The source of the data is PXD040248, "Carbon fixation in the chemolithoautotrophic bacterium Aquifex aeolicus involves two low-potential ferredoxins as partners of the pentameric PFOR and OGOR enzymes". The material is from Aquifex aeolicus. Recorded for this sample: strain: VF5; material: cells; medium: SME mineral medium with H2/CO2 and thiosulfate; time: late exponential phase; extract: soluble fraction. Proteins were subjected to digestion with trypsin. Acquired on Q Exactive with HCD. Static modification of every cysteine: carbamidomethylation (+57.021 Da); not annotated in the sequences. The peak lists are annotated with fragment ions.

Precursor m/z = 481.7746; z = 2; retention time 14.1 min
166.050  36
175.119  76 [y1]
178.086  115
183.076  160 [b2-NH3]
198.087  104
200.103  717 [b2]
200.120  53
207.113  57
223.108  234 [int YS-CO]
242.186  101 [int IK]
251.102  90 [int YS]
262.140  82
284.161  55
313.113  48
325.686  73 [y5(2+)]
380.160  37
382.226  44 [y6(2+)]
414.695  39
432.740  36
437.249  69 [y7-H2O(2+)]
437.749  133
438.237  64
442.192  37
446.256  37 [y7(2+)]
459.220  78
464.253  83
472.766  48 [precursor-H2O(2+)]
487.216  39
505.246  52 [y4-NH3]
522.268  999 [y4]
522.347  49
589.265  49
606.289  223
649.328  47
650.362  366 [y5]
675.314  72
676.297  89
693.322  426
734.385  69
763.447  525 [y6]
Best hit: AQIKPYSR
Confidence: firm
Alternatives: -
Elemental formula: C43H71N13O12; Theoretical neutral mass: 961.5345 Da; Error: +0.1 ppm; Bonds covered: 5 of 7; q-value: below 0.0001; Protein: Alcohol dehydrogenase (adh1, O67374); Taxon: Aquifex aeolicus; Neutral mass: 961.535 Da; Order not fixed by the main ion series: P5-S7